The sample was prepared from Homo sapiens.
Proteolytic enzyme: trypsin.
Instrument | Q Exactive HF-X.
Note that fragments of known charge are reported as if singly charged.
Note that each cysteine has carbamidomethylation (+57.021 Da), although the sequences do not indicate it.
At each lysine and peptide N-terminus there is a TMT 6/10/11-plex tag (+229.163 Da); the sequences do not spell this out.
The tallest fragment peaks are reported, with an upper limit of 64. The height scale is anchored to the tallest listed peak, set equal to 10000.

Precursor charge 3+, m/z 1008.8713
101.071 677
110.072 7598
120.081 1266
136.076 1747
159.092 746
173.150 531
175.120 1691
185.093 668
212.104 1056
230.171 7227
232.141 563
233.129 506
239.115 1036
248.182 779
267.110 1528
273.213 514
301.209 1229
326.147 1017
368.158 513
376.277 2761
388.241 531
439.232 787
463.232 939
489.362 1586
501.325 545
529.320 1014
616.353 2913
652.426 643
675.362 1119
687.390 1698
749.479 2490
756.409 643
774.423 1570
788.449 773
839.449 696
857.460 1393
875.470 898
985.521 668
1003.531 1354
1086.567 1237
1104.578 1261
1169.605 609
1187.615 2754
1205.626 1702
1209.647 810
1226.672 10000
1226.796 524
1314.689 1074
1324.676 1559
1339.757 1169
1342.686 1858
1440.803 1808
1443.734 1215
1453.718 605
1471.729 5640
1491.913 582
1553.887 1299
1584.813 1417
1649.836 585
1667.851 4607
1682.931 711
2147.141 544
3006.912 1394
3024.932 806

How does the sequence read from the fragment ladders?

The 3+ precursor at m/z 1008.8713 corresponds to a neutral mass of 3023.592 Da.

With water plus a proton (19.018) as the starting point, the y ladder from the C-terminus reads:
y1 175.120: +156.102 = R
y2 232.141: +57.021 = G
y? 675.362: +443.221 = an open gap
y? 788.449: +113.087 = L/I
y? 1226.672: +438.223 = an open gap
y? 1339.757: +113.085 = L/I
y? 1440.803: +101.046 = T
y? 1553.887: +113.084 = L/I
y? 1682.931: +129.044 = E
Delta mass, final y ion to intact peptide (MH+): 1341.67 = an open gap

b series, N-terminal end first, starting from the mass of a proton (1.007):
b1 301.209: +300.202 = A with the terminal +229.16
b2 388.241: +87.032 = S
b3 501.325: +113.084 = L/I
b4 616.353: +115.028 = D
b5 687.390: +71.037 = A
b6 774.423: +87.033 = S
b7 875.470: +101.047 = T
b8 1003.531: +128.061 = Q
b9 1104.578: +101.047 = T
b10 1205.626: +101.048 = T
b11 1342.686: +137.060 = H
b12 1471.729: +129.043 = E
b13 1584.813: +113.084 = L/I

From these steps alone: ASLDASTQTTHELTL[438.223 Da]L[443.221 Da]GR. Mass does not tell L from I, so L stands for either.

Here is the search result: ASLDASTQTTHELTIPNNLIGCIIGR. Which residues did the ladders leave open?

438.223 = PNNL (calculated 438.223)
443.221 = GC(+57.02)II (calculated 443.220)
Total: 3023.591 Da calculated, 3023.592 Da from the precursor.

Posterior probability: 99%
Assigned peaks:
101.071: Imm-Q
110.072: Imm-H
175.120: y1
212.104: int(PN)
230.171: whole tag
232.141: y2
239.115: int(TH)
267.110: int(HE)
273.213: a1
301.209: b1
326.147: int(PNN)
368.158: int(THE)
388.241: b2
439.232: int(IPNN)
501.325: b3
616.353: b4
675.362: y6
687.390: b5
756.409: b6-H2O
774.423: b6
788.449: y7
857.460: b7-H2O
875.470: b7
985.521: b8-H2O
1003.531: b8
1086.567: b9-H2O
1104.578: b9
1187.615: b10-H2O
1205.626: b10
1209.647: y11-NH3
1226.672: y11
1314.689: a11
1324.676: b11-H2O
1339.757: y12
1342.686: b11
1440.803: y13
1443.734: a12
1453.718: b12-H2O
1471.729: b12
1553.887: y14
1584.813: b13
1667.851: b14-H2O
1682.931: y15